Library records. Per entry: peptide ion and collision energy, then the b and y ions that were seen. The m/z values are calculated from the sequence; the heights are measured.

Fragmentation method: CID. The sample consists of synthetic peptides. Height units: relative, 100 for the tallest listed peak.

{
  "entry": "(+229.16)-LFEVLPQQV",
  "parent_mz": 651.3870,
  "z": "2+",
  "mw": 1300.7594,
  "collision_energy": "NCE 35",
  "masses": [246.145, 471.256, 584.340, 619.365, 718.434, 831.518, 1056.629],
  "heights": [3.0, 71.0, 11.0, 3.0, 10.0, 100.0, 6.0],
  "label": ["y2", "y4", "y5", "b3", "b4", "b5", "b7"]
}

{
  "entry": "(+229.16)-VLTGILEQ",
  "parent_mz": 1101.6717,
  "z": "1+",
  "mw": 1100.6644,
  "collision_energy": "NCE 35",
  "masses": [329.239, 442.323, 543.370, 600.392, 713.476, 773.440, 826.560, 955.603],
  "heights": [4.0, 11.0, 13.0, 27.0, 60.0, 6.0, 56.0, 100.0],
  "label": ["b1", "b2", "b3", "b4", "b5", "y7", "b6", "b7"]
}

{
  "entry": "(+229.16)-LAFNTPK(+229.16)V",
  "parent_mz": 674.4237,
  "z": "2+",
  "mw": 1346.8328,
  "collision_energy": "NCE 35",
  "masses": [343.254, 414.291, 475.344, 561.360, 572.397, 615.884, 675.403, 776.450, 787.488, 873.503, 934.556, 1005.593],
  "heights": [56.0, 53.0, 6.0, 42.0, 100.0, 47.0, 7.0, 51.0, 42.0, 1.0, 52.0, 69.0],
  "label": ["b1", "b2", "y2", "b3", "y3", "b7++", "b4", "b5", "y5", "b6", "y6", "y7"]
}

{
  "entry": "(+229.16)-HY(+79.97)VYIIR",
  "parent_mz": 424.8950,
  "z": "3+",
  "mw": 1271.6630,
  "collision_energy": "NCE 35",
  "masses": [175.119, 184.118, 282.679, 288.203, 305.633, 332.213, 355.167, 367.229, 401.287, 436.699, 493.241, 564.350, 610.259, 663.419, 709.327, 872.391, 906.448, 985.475],
  "heights": [12.0, 11.0, 3.0, 23.0, 51.0, 1.0, 81.0, 35.0, 47.0, 9.0, 5.0, 100.0, 21.0, 9.0, 19.0, 5.0, 3.0, 3.0],
  "label": ["y1", "b1++", "y4++", "y2", "b2++", "y5++", "b3++", "b1", "y3", "b4++", "b5++", "y4", "b2", "y5", "b3", "b4", "y6", "b5"]
}

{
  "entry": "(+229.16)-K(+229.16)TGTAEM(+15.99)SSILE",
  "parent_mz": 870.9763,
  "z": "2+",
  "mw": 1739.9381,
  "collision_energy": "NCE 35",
  "masses": [523.816, 587.428, 597.334, 640.850, 684.366, 695.328, 740.908, 797.450, 917.582, 1046.625, 1193.660],
  "heights": [6.7, 4.4, 6.7, 11.1, 55.6, 8.9, 91.1, 100.0, 4.4, 6.7, 2.2],
  "label": ["b6++", "b1", "b7++", "b8++", "b9++", "y6", "b10++", "b11++", "b5", "b6", "b7"]
}

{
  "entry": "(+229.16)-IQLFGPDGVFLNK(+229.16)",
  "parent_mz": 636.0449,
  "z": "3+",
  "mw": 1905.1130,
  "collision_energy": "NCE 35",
  "masses": [302.205, 343.254, 375.739, 376.276, 425.273, 453.784, 471.313, 490.319, 511.298, 559.824, 584.397, 588.335, 603.403, 661.869, 731.465, 750.471, 782.440, 788.487, 849.540, 906.561, 1000.567, 1057.588, 1156.656, 1303.725],
  "heights": [3.5, 2.3, 26.7, 55.8, 3.5, 3.5, 4.7, 100.0, 1.2, 5.8, 9.3, 8.1, 47.7, 2.3, 15.1, 48.8, 3.5, 9.3, 1.2, 2.3, 3.5, 12.8, 23.3, 2.3],
  "label": ["y3++", "b1", "y4++", "y1", "y5++", "y6++", "b2", "y2", "y7++", "y8++", "b3", "y9++", "y3", "y10++", "b4", "y4", "y12++", "b5", "y5", "y6", "b7", "b8", "b9", "b10"]
}

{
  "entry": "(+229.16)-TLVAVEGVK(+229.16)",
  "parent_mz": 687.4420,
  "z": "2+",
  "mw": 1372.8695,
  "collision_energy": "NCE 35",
  "masses": [331.218, 376.276, 380.742, 416.260, 444.302, 465.795, 475.344, 522.337, 532.366, 543.370, 614.407, 661.408, 713.476, 760.477, 831.514, 842.518, 899.540, 930.582, 998.608, 1043.666],
  "heights": [31.0, 52.0, 1.0, 10.0, 56.0, 2.0, 14.0, 3.0, 92.0, 82.0, 71.0, 80.0, 49.0, 56.0, 100.0, 68.0, 25.0, 55.0, 26.0, 30.0],
  "label": ["b1", "y1", "y5++", "y6++", "b2", "y7++", "y2", "y8++", "y3", "b3", "b4", "y4", "b5", "y5", "y6", "b6", "b7", "y7", "b8", "y8"]
}

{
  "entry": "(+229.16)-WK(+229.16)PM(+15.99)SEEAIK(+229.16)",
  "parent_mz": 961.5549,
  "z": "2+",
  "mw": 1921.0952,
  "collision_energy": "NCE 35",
  "masses": [376.276, 416.250, 489.360, 560.397, 617.339, 681.860, 689.440, 717.379, 753.934, 773.507, 818.482, 870.560, 905.514, 1017.596, 1104.628, 1149.602, 1233.670, 1362.713, 1433.750, 1506.860, 1546.834],
  "heights": [54.0, 8.0, 17.0, 30.0, 4.0, 4.0, 11.0, 12.0, 17.0, 100.0, 5.0, 3.0, 12.0, 3.0, 1.0, 62.0, 10.0, 22.0, 10.0, 8.0, 26.0],
  "label": ["y1", "b1", "y2", "y3", "b6++", "b7++", "y4", "b8++", "y9++", "b2", "y5", "b3", "y6", "b4", "b5", "y8", "b6", "b7", "b8", "y9", "b9"]
}

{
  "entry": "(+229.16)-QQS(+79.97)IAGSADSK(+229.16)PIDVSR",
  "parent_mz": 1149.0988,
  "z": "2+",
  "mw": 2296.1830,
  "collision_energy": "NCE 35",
  "masses": [358.229, 361.219, 476.246, 486.287, 658.872, 686.383, 766.370, 837.407, 894.428, 968.993, 981.460, 1018.527, 1043.641, 1052.498, 1062.043, 1130.673, 1167.524, 1245.700, 1316.737, 1403.769, 1460.791, 1531.828, 1611.814, 1644.912, 1811.910, 1821.951, 1936.978],
  "heights": [4.0, 17.0, 3.0, 9.0, 1.0, 21.0, 2.0, 6.0, 2.0, 3.0, 2.0, 1.0, 6.0, 3.0, 2.0, 100.0, 28.0, 6.0, 3.0, 3.0, 10.0, 17.0, 5.0, 6.0, 1.0, 2.0, 10.0],
  "label": ["b1", "y3", "y4", "b2", "y10++", "y6", "b4", "b5", "b6", "b14++", "b7", "b15++", "y7", "b8", "b16++", "y8", "b9", "y9", "y10", "y11", "y12", "y13", "b11", "y14", "y15", "b13", "b14"]
}

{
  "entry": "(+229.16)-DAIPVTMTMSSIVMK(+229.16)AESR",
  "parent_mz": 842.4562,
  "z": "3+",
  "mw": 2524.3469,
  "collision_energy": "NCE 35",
  "masses": [262.151, 345.197, 410.248, 416.234, 462.231, 525.302, 529.318, 668.876, 725.440, 734.397, 784.921, 819.489, 826.487, 850.441, 950.529, 957.528, 999.025, 1032.569, 1049.598, 1055.567, 1058.575, 1068.088, 1091.086, 1132.609, 1162.682, 1176.125, 1249.714, 1336.746, 1467.786, 1568.834, 1575.832, 1800.922],
  "heights": [9.0, 16.0, 2.0, 18.0, 2.0, 5.0, 38.0, 8.0, 16.0, 6.0, 12.0, 17.0, 21.0, 3.0, 21.0, 4.0, 100.0, 7.0, 21.0, 19.0, 5.0, 3.0, 27.0, 28.0, 11.0, 37.0, 1.0, 5.0, 2.0, 4.0, 8.0, 3.0],
  "label": ["y2", "b1", "y5++", "b2", "y4", "y7++", "b3", "y10++", "b5", "y11++", "y12++", "y5", "b6", "y13++", "y6", "b7", "y16++", "b15++", "y7", "y17++", "b8", "b16++", "y18++", "b17++", "y8", "b18++", "y9", "y10", "y11", "y12", "b13", "y14"]
}

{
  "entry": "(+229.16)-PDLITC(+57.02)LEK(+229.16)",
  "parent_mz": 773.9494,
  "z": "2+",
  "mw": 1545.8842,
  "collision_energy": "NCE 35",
  "masses": [376.276, 442.250, 505.318, 555.334, 618.402, 668.418, 778.433, 879.481, 929.496, 992.565, 1042.580, 1105.649, 1171.623, 1220.676],
  "heights": [28.0, 100.0, 14.0, 38.0, 13.0, 42.0, 6.0, 67.0, 9.0, 32.0, 11.0, 89.0, 31.0, 5.0],
  "label": ["y1", "b2", "y2", "b3", "y3", "b4", "y4", "y5", "b6", "y6", "b7", "y7", "b8", "y8"]
}

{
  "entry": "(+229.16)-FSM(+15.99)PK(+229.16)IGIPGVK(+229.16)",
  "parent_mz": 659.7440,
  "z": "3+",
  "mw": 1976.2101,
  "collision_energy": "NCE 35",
  "masses": [315.213, 376.276, 377.239, 464.271, 475.344, 532.366, 533.312, 589.854, 611.306, 618.365, 629.418, 635.437, 674.907, 683.963, 742.502, 751.944, 757.481, 799.524, 800.997, 801.478, 912.608],
  "heights": [4.0, 10.0, 5.0, 3.0, 7.0, 3.0, 7.0, 10.0, 3.0, 16.0, 100.0, 1.0, 36.0, 12.0, 3.0, 3.0, 2.0, 9.0, 10.0, 9.0, 14.0],
  "label": ["y4++", "y1", "b1", "b2", "y2", "y3", "b5++", "b6++", "b3", "b7++", "y4", "y8++", "b8++", "y9++", "y5", "b10++", "y10++", "y6", "y11++", "b11++", "y7"]
}

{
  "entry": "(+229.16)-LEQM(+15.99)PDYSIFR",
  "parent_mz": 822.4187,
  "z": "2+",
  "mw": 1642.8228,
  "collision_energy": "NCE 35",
  "masses": [343.254, 435.271, 472.297, 522.303, 600.355, 685.367, 747.391, 800.394, 897.446, 959.471, 1044.482, 1122.534, 1172.541, 1209.566, 1301.583, 1322.650, 1469.718],
  "heights": [6.0, 2.0, 15.0, 3.0, 10.0, 100.0, 13.0, 9.0, 14.0, 50.0, 4.0, 2.0, 9.0, 2.0, 7.0, 3.0, 5.0],
  "label": ["b1", "y3", "b2", "y4", "b3", "y5", "b4", "y6", "y7", "b6", "y8", "b7", "y9", "b8", "y10", "b9", "b10"]
}